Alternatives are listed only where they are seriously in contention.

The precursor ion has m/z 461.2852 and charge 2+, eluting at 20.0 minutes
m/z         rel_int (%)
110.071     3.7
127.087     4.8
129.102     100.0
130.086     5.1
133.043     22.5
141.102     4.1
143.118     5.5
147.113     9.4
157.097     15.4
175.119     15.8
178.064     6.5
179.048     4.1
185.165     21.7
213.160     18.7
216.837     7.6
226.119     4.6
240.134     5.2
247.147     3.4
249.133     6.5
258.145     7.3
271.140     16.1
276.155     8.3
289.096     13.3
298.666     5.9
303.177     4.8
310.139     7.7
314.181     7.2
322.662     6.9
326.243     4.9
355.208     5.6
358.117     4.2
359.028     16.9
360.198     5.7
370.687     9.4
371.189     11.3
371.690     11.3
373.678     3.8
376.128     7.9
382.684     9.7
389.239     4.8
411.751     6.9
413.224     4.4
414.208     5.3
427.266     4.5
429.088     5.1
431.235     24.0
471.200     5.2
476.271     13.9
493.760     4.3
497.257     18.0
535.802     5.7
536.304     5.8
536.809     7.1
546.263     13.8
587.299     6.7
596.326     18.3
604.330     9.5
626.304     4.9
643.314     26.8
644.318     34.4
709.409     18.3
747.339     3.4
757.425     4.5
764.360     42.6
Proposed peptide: VLLVHNAR
Confidence: 0.99
PTMs: none | Precursor mass error: +0.3 ppm | Share of listed intensity explained: 21% | Bonds covered: 6 of 7 | Organism: Phaffia rhodozyma | Observed mass: 920.556 Da
Ion assignments:
* 110.071 = immonium H
* 175.119 = y1
* 185.165 = a2
* 213.160 = b2
* 249.133 = y4++
* 298.666 = y5++
* 326.243 = b3
* 355.208 = y6++
* 360.198 = y3
* 411.751 = y7++
* 497.257 = y4
* 596.326 = y5
* 709.409 = y6

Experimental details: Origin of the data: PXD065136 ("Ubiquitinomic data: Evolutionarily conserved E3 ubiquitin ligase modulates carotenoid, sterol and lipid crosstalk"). The sample was obtained from Phaffia rhodozyma. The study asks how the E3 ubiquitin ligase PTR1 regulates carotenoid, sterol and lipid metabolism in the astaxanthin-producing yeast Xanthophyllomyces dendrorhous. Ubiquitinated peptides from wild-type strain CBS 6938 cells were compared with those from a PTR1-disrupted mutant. Conditions of this sample: strain: CBS 6938; material: cells; time: 12 h culture; extract: K-ε-GG ubiquitin remnant peptide enrichment. Digestion was done with trypsin. The measurements used Q Exactive HF-X as the mass spectrometer and HCD for fragmentation.